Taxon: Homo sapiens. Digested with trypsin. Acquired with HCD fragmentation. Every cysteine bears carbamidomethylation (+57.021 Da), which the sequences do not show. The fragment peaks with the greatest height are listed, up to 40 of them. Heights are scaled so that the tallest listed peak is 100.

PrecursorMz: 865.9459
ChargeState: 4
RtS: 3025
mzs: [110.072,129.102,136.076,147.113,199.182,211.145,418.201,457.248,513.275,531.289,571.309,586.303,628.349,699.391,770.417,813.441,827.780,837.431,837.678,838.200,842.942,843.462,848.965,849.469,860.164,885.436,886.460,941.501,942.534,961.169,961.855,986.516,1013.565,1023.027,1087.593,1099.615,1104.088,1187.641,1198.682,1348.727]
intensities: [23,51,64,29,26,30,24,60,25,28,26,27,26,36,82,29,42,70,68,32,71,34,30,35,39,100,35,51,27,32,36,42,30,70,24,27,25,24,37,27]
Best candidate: LPGPTLWASYSLEYGKAELEIQKDALEPGQR selected as M+1 0.90
Modifications: none
Chemical formula: C157H243N39O49
Cleavages seen: 12 of 30
Protein match: Adenine phosphoribosyltransferase (APRT, P07741)
Location: 92-122
Taxon: Homo sapiens
What each peak is:
- imm(Y), 136.076
- b2, 211.145
- y4, 457.248
- y10^2, 571.309
- y5, 586.303
- y6, 699.391
- y7, 770.417
- y14^2, 813.441
- y30^4, 837.431
- y30^4 13C, 837.678
- y8, 885.436
- y17^2, 941.501
- y25^3, 961.169
- y18^2, 1023.027